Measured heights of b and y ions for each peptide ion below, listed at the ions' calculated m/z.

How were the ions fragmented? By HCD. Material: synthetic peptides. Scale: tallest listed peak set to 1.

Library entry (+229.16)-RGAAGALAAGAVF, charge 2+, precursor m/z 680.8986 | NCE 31
166.086 | 0.040 <y1+>; 265.155 | 0.120 <y2+>; 413.758 | 0.050 <b7++>; 449.277 | 0.150 <b8++>; 484.796 | 0.160 <b9++>; 513.306 | 0.590 <b10++>; 548.825 | 1.000 <b11++>; 598.359 | 0.420 <b12++>; 713.426 | 0.010 <b6+>; 826.510 | 0.030 <b7+>
897.547 | 0.040 <b8+>; 968.584 | 0.040 <b9+>; 1025.605 | 0.030 <b10+>; 1096.642 | 0.120 <b11+>

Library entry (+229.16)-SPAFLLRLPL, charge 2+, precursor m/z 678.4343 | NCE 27
229.155 | 0.320 <y2+>; 317.202 | 1.000 <b1+>; 342.239 | 0.110 <y3+>; 485.292 | 0.040 <b3+>; 498.340 | 0.050 <y4+>; 507.819 | 0.530 <b7++>; 520.337 | 0.050 <y9++>; 564.361 | 0.640 <b8++>; 611.424 | 0.040 <y5+>; 612.887 | 0.090 <b9++>
632.361 | 0.080 <b4+>; 724.508 | 0.050 <y6+>; 745.445 | 0.110 <b5+>; 858.529 | 0.040 <b6+>; 871.576 | 0.020 <y7+>; 1039.666 | 0.520 <y9+>; 1127.714 | 0.040 <b8+>

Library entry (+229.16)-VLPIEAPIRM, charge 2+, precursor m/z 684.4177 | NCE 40
306.159 | 0.050 <y2+>; 329.239 | 1.000 <b1+>; 419.243 | 0.010 <y3+>; 442.323 | 0.660 <b2+>; 516.296 | 0.100 <y4+>; 539.375 | 0.040 <b3+>; 587.333 | 0.420 <y5+>; 609.892 | 0.030 <b9++>; 652.460 | 0.140 <b4+>; 716.376 | 0.060 <y6+>
781.502 | 0.240 <b5+>; 829.460 | 0.030 <y7+>; 852.539 | 0.150 <b6+>; 926.513 | 0.340 <y8+>; 1039.597 | 0.140 <y9+>; 1062.676 | 0.020 <b8+>

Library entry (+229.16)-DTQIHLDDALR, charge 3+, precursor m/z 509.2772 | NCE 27
175.119 | 0.180 <y1+>; 345.197 | 0.090 <b1+>; 359.240 | 0.270 <y3+>; 412.727 | 1.000 <b5++>; 420.222 | 0.630 <y7++>; 446.245 | 0.060 <b2+>; 469.269 | 0.220 <b6++>; 474.267 | 0.200 <y4+>; 476.764 | 0.080 <y8++>; 526.782 | 0.160 <b7++>
574.303 | 0.560 <b3+>; 584.296 | 0.310 <b8++>; 589.294 | 0.530 <y5+>; 591.317 | 0.130 <y10++>; 619.814 | 0.230 <b9++>; 676.356 | 0.060 <b10++>; 687.387 | 0.670 <b4+>; 702.378 | 0.710 <y6+>; 824.446 | 0.020 <b5+>; 839.437 | 0.240 <y7+>
952.521 | 0.020 <y8+>

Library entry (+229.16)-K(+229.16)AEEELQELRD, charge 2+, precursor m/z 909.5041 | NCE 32
290.146 | 0.120 <y2+>; 403.230 | 1.000 <y3+>; 523.300 | 0.220 <b5++>; 579.842 | 0.180 <b6++>; 587.428 | 0.560 <b1+>; 643.871 | 0.450 <b7++>; 658.465 | 0.130 <b2+>; 660.331 | 0.110 <y5+>; 708.393 | 0.930 <b8++>; 764.935 | 0.310 <b9++>
773.415 | 0.490 <y6+>; 787.508 | 0.230 <b3+>; 842.985 | 0.790 <b10++>; 902.458 | 0.300 <y7+>; 916.550 | 0.260 <b4+>; 1031.500 | 0.200 <y8+>; 1045.593 | 0.340 <b5+>; 1158.677 | 0.130 <b6+>; 1160.543 | 0.110 <y9+>; 1231.580 | 0.330 <y10+>
1286.736 | 0.150 <b7+>; 1415.778 | 0.280 <b8+>; 1528.862 | 0.060 <b9+>

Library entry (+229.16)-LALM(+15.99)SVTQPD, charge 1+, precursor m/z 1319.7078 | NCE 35
231.098 | 0.120 <y2+>; 343.254 | 0.560 <b1+>; 414.291 | 1.000 <b2+>; 527.375 | 0.860 <b3+>; 674.411 | 0.250 <b4+>; 761.443 | 0.300 <b5+>; 860.511 | 0.150 <b6+>; 961.559 | 0.090 <b7+>; 1089.618 | 0.050 <b8+>

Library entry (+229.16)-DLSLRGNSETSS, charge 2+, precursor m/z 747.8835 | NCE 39
106.050 | 0.070 <y1+>; 193.082 | 0.240 <y2+>; 294.130 | 0.050 <y3+>; 345.197 | 1.000 <b1+>; 436.264 | 0.040 <b6++>; 458.281 | 0.330 <b2+>; 493.285 | 0.080 <b7++>; 510.204 | 0.020 <y5+>; 536.801 | 0.080 <b8++>; 545.313 | 0.690 <b3+>
601.322 | 0.310 <b9++>; 651.846 | 0.110 <b10++>; 658.397 | 0.360 <b4+>; 695.362 | 0.090 <b11++>; 814.498 | 0.020 <b5+>; 837.370 | 0.040 <y8+>; 871.520 | 0.020 <b6+>; 950.454 | 0.050 <y9+>; 1037.486 | 0.110 <y10+>; 1150.570 | 0.360 <y11+>
1201.637 | 0.020 <b9+>